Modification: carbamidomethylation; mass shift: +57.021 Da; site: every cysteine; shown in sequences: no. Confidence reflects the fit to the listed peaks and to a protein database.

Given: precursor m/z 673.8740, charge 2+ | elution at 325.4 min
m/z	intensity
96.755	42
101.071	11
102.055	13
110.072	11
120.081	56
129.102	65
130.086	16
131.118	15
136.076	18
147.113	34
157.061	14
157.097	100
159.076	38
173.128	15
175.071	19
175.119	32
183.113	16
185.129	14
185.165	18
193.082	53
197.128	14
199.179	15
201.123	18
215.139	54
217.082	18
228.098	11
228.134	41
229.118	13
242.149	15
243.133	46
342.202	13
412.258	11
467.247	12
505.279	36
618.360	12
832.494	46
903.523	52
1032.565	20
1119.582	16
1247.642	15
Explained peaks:
  157.097 b2
  129.102 a2
  215.139 internal-TL
  903.523 y8
  832.494 y7
  228.134 b3
  159.076 internal-AS
  505.279 y4
  147.113 y1
  1032.565 y9
  217.082 internal-SE
  130.086 y1-NH3
  1247.642 y12
  197.128 internal-TL-H2O
  102.055 immonium E
  618.360 y5
Putative peptide: VGASEATLLNMLK
ID confidence: secure
Modified residues: none
Molecular formula: C58H103N15O19S
Precursor error: +4.4 ppm
Share of listed intensity explained: 53%
Measured neutral mass: 1345.733 Da

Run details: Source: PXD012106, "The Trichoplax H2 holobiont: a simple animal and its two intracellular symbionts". The sample was prepared from Trichoplax sp. H2. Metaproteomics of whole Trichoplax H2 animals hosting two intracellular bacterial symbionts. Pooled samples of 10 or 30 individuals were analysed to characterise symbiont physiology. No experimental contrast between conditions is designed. enzyme=trypsin. How were the spectra acquired? On Q Exactive, using HCD.